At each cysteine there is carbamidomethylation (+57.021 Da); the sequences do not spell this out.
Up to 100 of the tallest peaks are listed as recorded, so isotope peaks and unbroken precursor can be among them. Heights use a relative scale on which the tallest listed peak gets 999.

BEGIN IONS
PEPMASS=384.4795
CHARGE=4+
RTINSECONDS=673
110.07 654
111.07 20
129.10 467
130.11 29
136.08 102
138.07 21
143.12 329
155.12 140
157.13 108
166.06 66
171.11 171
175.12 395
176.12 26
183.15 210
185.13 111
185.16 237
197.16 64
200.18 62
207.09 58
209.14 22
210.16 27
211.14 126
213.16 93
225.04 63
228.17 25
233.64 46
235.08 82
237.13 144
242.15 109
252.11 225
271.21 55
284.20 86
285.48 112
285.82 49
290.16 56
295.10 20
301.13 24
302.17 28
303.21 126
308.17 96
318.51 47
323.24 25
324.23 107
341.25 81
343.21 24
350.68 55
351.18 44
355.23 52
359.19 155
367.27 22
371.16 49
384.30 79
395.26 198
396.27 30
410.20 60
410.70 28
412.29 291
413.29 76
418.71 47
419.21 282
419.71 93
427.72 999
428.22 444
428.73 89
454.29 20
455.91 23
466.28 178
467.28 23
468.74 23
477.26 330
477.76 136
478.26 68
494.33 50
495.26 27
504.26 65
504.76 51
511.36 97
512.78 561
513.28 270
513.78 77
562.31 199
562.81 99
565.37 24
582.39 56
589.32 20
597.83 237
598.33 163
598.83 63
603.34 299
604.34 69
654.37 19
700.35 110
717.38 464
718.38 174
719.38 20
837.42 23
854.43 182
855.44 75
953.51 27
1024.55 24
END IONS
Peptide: KVLAVAVHNHYKR (confidence 99%)
PTMs: none
Formula: C70H115N23O16
Species: Caulobacter vibrioides
Measured neutral mass: 1533.889 Da
Order taken from the database: K1-V2
Peak annotations: 427.72 = y6^2+; 110.07 = imm(H); 512.78 = y8^2+; 717.38 = y5; 428.22 = y6^2+ isotope; 175.12 = y1; 477.26 = y7^2+; 143.12 = internal AV-28; 603.34 = y4; 412.29 = b4; 419.21 = y6-17^2+; 513.28 = y8^2+ isotope; 185.16 = internal VL-28; 597.83 = y10^2+; 252.11 = internal HN; 562.31 = y9^2+; 395.26 = b4-17; 854.43 = y6; 466.28 = y3; 718.38 = y5 isotope; 171.11 = internal AV; 598.33 = y10^2+ isotope; 359.19 = y5^2+; 237.13 = internal VH; 477.76 = y7^2+ isotope; 211.14 = b2-17; 303.21 = y2; 285.48 = y6^3+; 185.13 = internal LA; 700.35 = y5-17; 242.15 = internal AVA; 157.13 = internal LA-28; 324.23 = b3-17; 136.08 = imm(Y); 562.81 = y9^2+ isotope; 511.36 = b5; 308.17 = internal AVH; 213.16 = internal VL; 419.71 = y6-17^2+ isotope; 428.73 = y6^2+ 2nd isotope; 284.20 = internal VLA; 341.25 = b3; 384.30 = a4; 513.78 = y8^2+ 2nd isotope; 413.29 = b4 isotope; 855.44 = y6 isotope; 604.34 = y4 isotope; 478.26 = y7^2+ 2nd isotope; 504.26 = y8-17^2+; 598.83 = y10^2+ 2nd isotope; 200.18 = a2; 582.39 = b6; 350.68 = y5-17^2+; 355.23 = internal LAVA; 504.76 = y8-17^2+ isotope; 494.33 = b5-17; 285.82 = y6^3+ isotope; 318.51 = y7^3+; 233.64 = y3^2+; 351.18 = internal VHN; 396.27 = b4-17 isotope; 302.17 = y4^2+; 210.16 = b2-18; 953.51 = y7; 176.12 = y1 isotope; 323.24 = b3-18; 228.17 = b2; 1024.55 = y8; 565.37 = b6-17; 301.13 = internal HY; 837.42 = y6-17; 467.28 = y3 isotope; 468.74 = y7-17^2+; 209.14 = internal VH-28; 111.07 = imm(H) isotope; 589.32 = y10-17^2+; 719.38 = y5 2nd isotope; 654.37 = y11^2+

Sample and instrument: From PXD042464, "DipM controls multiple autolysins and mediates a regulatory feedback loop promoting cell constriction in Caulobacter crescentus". The sample was prepared from Caulobacter vibrioides. Enzymatic digestion was performed using trypsin. The instrument was Q Exactive Plus, and the fragmentation method was HCD.